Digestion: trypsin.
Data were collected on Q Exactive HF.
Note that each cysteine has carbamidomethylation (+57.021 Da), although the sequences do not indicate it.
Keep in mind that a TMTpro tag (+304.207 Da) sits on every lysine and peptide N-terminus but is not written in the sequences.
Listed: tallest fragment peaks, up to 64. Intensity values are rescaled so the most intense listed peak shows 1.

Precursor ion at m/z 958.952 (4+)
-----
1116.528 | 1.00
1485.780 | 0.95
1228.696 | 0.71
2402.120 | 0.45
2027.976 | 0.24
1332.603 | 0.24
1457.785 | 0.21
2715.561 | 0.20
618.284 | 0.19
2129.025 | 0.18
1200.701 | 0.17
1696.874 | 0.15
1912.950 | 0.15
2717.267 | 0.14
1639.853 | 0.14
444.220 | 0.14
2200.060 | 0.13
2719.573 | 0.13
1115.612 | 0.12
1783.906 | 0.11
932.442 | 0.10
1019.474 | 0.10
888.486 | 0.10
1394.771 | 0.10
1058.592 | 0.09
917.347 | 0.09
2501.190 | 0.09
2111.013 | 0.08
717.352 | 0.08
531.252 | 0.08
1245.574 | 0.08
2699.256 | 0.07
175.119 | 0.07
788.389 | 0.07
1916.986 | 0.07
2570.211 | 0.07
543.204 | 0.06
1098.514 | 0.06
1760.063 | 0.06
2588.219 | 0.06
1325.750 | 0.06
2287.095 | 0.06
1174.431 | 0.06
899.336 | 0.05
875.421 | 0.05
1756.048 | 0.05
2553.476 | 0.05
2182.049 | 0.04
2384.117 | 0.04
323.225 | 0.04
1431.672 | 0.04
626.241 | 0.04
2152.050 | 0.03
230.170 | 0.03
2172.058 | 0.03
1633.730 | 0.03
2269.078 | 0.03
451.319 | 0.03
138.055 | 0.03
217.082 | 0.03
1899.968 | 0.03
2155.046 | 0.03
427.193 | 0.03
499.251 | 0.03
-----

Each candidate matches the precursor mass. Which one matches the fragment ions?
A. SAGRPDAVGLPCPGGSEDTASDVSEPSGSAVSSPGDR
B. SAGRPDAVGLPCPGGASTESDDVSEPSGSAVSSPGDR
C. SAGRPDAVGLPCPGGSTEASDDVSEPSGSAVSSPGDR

Answer A: SAGRPDAVGLPCPGGSEDTASDVSEPSGSAVSSPGDR.

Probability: 99%
Marked peaks:
- y12, 1116.528
- b12, 1485.780
- b10, 1228.696
- b22, 2402.120
- b18, 2027.976
- y14, 1332.603
- a12, 1457.785
- y6, 618.284
- b19, 2129.025
- a10, 1200.701
- b15, 1696.874
- b17, 1912.950
- b25, 2717.267
- b14, 1639.853
- y4, 444.220
- b20, 2200.060
- b9, 1115.612
- b16, 1783.906
- y10, 932.442
- y11, 1019.474
- b6, 888.486
- b8, 1058.592
- b23, 2501.190
- b19-H2O, 2111.013
- y7, 717.352
- y5, 531.252
- y13, 1245.574
- b25-H2O, 2699.256
- y1, 175.119
- y8, 788.389
- b24-H2O, 2570.211
- internal PGGSED, 543.204
- y12-H2O, 1098.514
- b24, 2588.219
- b11, 1325.750
- b21, 2287.095
- y9, 875.421
- b20-H2O, 2182.049
- b22-H2O, 2384.117
- y15, 1431.672
- a20, 2172.058
- y17, 1633.730
- b21-H2O, 2269.078
- internal SE, 217.082
- y4-NH3, 427.193
- internal PSGSAV, 499.251